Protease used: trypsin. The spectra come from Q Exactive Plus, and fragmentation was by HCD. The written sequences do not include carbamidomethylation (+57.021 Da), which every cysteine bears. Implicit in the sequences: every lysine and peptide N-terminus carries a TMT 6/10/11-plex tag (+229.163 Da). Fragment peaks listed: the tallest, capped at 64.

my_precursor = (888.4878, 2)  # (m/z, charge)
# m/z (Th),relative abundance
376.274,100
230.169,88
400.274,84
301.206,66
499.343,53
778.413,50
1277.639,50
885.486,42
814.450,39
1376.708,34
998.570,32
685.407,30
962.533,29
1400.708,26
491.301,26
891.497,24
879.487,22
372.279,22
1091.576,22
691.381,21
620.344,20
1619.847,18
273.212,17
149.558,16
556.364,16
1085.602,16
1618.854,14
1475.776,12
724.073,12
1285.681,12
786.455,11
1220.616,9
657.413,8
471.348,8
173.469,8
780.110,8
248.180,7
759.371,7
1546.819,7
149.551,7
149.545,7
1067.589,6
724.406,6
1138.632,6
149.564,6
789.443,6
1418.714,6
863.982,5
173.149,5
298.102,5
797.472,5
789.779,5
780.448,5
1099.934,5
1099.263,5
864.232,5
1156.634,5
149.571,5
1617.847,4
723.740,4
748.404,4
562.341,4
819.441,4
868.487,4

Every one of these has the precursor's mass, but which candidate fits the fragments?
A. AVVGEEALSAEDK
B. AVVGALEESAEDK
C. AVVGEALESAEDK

A: AVVGEEALSAEDK. How many b and y ions match? 24 for A, 18 for B and 20 for C.

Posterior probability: 99%
Matched peaks:
mz,ion
376.27,y1
230.17,tag ion
400.27,b2
301.21,b1
499.34,b3
778.41,y5
1277.64,y10
885.49,b7
814.45,b6
1376.71,y11
998.57,b8
685.41,b5
962.53,y7
1400.71,b12
491.30,y2
891.50,y6
879.49,precursor-H2O 2+
372.28,a2
1091.58,y8
691.38,y4
620.34,y3
273.21,a1
556.36,b4
1085.60,b9
1475.78,y12
1285.68,b11
786.46,a6
1220.62,y9
657.41,a5
471.35,a3
1067.59,b9-H2O
1138.63,b10-H2O
1156.63,b10